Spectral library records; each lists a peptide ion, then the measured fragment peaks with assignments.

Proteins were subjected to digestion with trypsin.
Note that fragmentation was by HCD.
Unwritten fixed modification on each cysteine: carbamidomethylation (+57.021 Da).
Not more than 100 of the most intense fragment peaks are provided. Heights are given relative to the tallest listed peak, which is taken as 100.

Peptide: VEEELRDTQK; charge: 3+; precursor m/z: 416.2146
• [1001.4531, 14]
• [983.4393, 7]
• [957.4246, 5]
• [890.4337, 7]
• [889.4734, 12] "y7"
• [874.3975, 7]
• [873.4053, 15]
• [872.4202, 16]
• [855.3879, 15]
• [854.4119, 5]
• [845.4009, 7]
• [844.4136, 6]
• [828.3818, 6]
• [827.3834, 5]
• [772.3448, 12]
• [762.3939, 6]
• [761.3998, 20]
• [760.4353, 8] "y6"
• [754.3378, 8]
• [744.3691, 5]
• [743.3819, 8]
• [726.3477, 8]
• [720.3455, 6]
• [700.3548, 5]
• [690.3672, 39]
• [647.3437, 5] "y5"
• [643.3138, 9]
• [632.3300, 5]
• [630.3235, 7] "y5-NH3"
• [614.3248, 8]
• [592.2881, 20]
• [574.2837, 57] "y9++"
• [572.2604, 5]
• [565.2787, 34] "y9-H2O++"
• [557.2620, 5]
• [549.2974, 7]
• [541.3571, 7]
• [524.3314, 5]
• [509.7615, 41] "y8++"
• [500.7569, 15] "y8-H2O++"
• [492.2491, 6]
• [491.2446, 5] "y4"
• [446.2994, 10]
• [445.2392, 13] "y7++"
• [436.2210, 8]
• [381.2176, 7]
• [380.7229, 11] "y6++"
• [376.2193, 18] "y3"
• [370.1259, 7]
• [351.6711, 7]
• [347.2288, 17]
• [344.1451, 21]
• [316.1153, 6]
• [297.1202, 20]
• [271.1821, 22]
• [265.1188, 8]
• [259.0921, 11]
• [258.1440, 16] "y2-NH3"
• [258.1086, 5]
• [257.1612, 7] "y2-H2O"
• [245.0768, 20]
• [241.0818, 22]
• [240.1345, 14]
• [234.1450, 26]
• [232.1306, 15]
• [231.0965, 21]
• [230.1143, 5]
• [229.1177, 22] "b2"
• [213.0869, 11]
• [212.1400, 6]
• [201.1236, 59] "a2"
• [197.1280, 5]
• [195.0757, 13]
• [187.0714, 7]
• [186.0880, 11]
• [185.1287, 25]
• [183.1130, 8]
• [175.1192, 35]
• [173.1286, 7]
• [169.0609, 7]
• [159.0765, 6]
• [158.0927, 7]
• [157.1338, 7]
• [156.0768, 18]
• [147.1129, 61] "y1"
• [143.0816, 31]
• [141.0656, 6]
• [136.0759, 20]
• [133.0610, 14]
• [131.1184, 6]
• [130.0865, 47] "y1-NH3"
• [129.1025, 100] "y1-H2O"
• [129.0658, 14]
• [120.0811, 44]
• [119.0820, 5]
• [115.0870, 64]
• [112.0871, 8] "Imm-R-NH3"
• [110.0717, 25]
• [102.0555, 60] "Imm-E"
• [101.0715, 34] "Imm-Q"
Confidence: 0.99

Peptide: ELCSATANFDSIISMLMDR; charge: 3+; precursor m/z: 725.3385
• [2161.0740, 17]
• [1001.4911, 19]
• [994.4147, 16] "b9"
• [865.4272, 69] "y7"
• [848.3812, 12]
• [841.8984, 14]
• [841.7467, 14]
• [752.3405, 100] "y6"
• [669.3134, 13]
• [667.3222, 12]
• [665.3130, 26] "y5"
• [617.7896, 13]
• [542.2138, 10]
• [534.2717, 27] "y4"
• [472.1835, 15] "b4-H2O"
• [421.1886, 21] "y3"
• [404.1592, 15] "y3-NH3"
• [385.1643, 10]
• [332.1629, 11] "int. ISM"
• [290.1480, 10] "y2"
• [286.2039, 10]
• [286.0435, 10]
• [256.7076, 9]
• [243.1323, 11] "b2"
• [226.1185, 10]
• [215.1394, 14] "a2"
• [201.1241, 19] "int. SI"
• [175.1193, 37] "y1"
• [173.1284, 15] "int. SI-CO"
Confidence: 0.99

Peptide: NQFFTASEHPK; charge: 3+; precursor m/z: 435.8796
• [769.3848, 16] "y7"
• [766.4597, 4]
• [688.3995, 56]
• [686.4213, 9]
• [669.3184, 7]
• [668.3356, 25] "y6"
• [642.4310, 5]
• [637.3571, 10]
• [601.3676, 10]
• [597.2996, 27] "y5"
• [573.3376, 4]
• [570.3362, 19]
• [557.3778, 9]
• [526.2256, 6]
• [514.3719, 7]
• [510.2712, 5] "y4"
• [508.3139, 4]
• [502.2987, 22]
• [498.2337, 4]
• [485.2720, 5]
• [458.3075, 4]
• [444.2928, 23]
• [425.1736, 7]
• [401.2885, 10]
• [397.1832, 5]
• [394.1599, 9]
• [392.1810, 4]
• [390.1769, 12] "b3"
• [389.2156, 14]
• [381.2244, 9] "y3"
• [380.2172, 5]
• [372.1900, 6]
• [356.1234, 8]
• [354.1401, 15] "int. SEH"
• [345.2236, 15]
• [336.1301, 6] "int. SEH-H2O"
• [331.2094, 8]
• [328.1280, 7]
• [316.1138, 6]
• [311.1027, 7]
• [297.0866, 4]
• [295.1441, 4]
• [293.1125, 7]
• [288.2034, 5]
• [285.6718, 7]
• [275.1712, 11]
• [269.0918, 17]
• [267.1491, 14]
• [267.1080, 7]
• [254.1508, 4]
• [249.1232, 6]
• [246.1816, 8]
• [244.1659, 32] "y2"
• [243.1094, 30] "b2"
• [235.1181, 6]
• [232.1402, 7]
• [231.1134, 7]
• [228.1337, 4]
• [226.1546, 6] "y2-H2O"
• [226.0825, 14] "b2-NH3"
• [221.1282, 8]
• [215.1392, 6]
• [215.1141, 4] "a2"
• [209.0558, 10]
• [207.1131, 21]
• [204.1354, 6]
• [201.1236, 18]
• [187.1441, 10]
• [187.1080, 7]
• [187.0717, 13]
• [186.0903, 5]
• [185.1288, 19]
• [184.0717, 8]
• [176.1071, 8]
• [175.1193, 21]
• [173.1287, 20]
• [173.0930, 4]
• [171.1127, 5]
• [159.1128, 9]
• [159.0768, 12]
• [158.0919, 5]
• [157.1337, 69]
• [156.0773, 6]
• [147.1130, 21] "y1"
• [145.0972, 8]
• [143.1182, 7]
• [142.1228, 5]
• [141.1025, 4]
• [141.0661, 6]
• [136.0760, 45]
• [132.0769, 27]
• [130.0865, 13] "y1-NH3"
• [130.0654, 4]
• [129.1025, 21] "y1-H2O"
• [120.0812, 100] "Imm-F"
• [115.0506, 8]
• [110.0718, 46] "Imm-H"
• [102.0556, 13] "Imm-E"
• [101.0715, 8] "Imm-Q"
• [98.0242, 5]
Confidence: 0.99